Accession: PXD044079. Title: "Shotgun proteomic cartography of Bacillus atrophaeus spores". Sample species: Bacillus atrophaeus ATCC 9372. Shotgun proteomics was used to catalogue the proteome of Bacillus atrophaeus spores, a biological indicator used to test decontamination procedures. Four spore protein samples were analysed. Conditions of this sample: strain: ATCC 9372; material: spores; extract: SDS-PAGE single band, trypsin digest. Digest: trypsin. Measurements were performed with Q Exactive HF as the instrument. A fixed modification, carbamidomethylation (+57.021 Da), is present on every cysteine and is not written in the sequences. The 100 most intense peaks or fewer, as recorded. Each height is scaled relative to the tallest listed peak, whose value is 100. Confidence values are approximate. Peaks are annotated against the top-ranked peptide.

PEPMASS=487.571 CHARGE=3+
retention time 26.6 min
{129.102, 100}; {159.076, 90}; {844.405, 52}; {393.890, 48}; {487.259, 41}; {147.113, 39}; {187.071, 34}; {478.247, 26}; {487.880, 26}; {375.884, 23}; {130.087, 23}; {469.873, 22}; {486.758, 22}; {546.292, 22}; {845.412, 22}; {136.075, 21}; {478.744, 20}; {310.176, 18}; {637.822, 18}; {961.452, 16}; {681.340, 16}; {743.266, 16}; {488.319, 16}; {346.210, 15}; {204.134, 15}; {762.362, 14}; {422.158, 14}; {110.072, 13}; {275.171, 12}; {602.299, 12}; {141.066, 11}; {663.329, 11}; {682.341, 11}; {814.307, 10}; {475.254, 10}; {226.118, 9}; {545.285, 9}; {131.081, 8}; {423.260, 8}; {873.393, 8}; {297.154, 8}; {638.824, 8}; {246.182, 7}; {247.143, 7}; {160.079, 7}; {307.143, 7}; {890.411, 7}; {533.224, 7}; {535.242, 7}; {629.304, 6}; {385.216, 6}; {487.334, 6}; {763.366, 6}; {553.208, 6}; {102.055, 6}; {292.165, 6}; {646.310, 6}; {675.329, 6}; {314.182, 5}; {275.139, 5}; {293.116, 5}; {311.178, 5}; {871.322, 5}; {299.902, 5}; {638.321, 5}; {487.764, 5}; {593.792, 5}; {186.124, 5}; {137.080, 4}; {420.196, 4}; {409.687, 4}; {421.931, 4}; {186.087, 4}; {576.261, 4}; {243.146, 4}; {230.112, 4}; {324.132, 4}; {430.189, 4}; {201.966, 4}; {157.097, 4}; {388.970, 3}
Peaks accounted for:
y1	147.113
y2	204.134
y3	275.171
y4	346.210
y5	475.254
y6	546.292
y7	675.329
y8	762.362
y9	890.411
y10	961.452
y11^2	545.285
y12^2	602.299
y13^2	637.822
b2	187.071
y1-H2O	129.102
y1-NH3	130.087
y2-H2O	186.124
y9-NH3	873.393
y12-NH3^2	593.792
y13-NH3^2	629.304
b7-H2O	681.340
a2	159.076
a3	230.112
int AN	186.087
int NK	243.146
int ANK	314.182
immonium E	102.055
a2+i	160.079
y13^2+i	638.321
y13^2+2i	638.824
b7-H2O+i	682.341
y8+i	763.366
Call: DAANKAQSEAEAAGK, probability 99%
PTMs: none
Formula: C58H97N19O25
Matched intensity: 47%
Bonds covered: 13 of 14
Protein: Isocitrate dehydrogenase [NADP] (BATR1942_12350, A0ABM5M049)
Position in protein: 264-278
Organism: Bacillus atrophaeus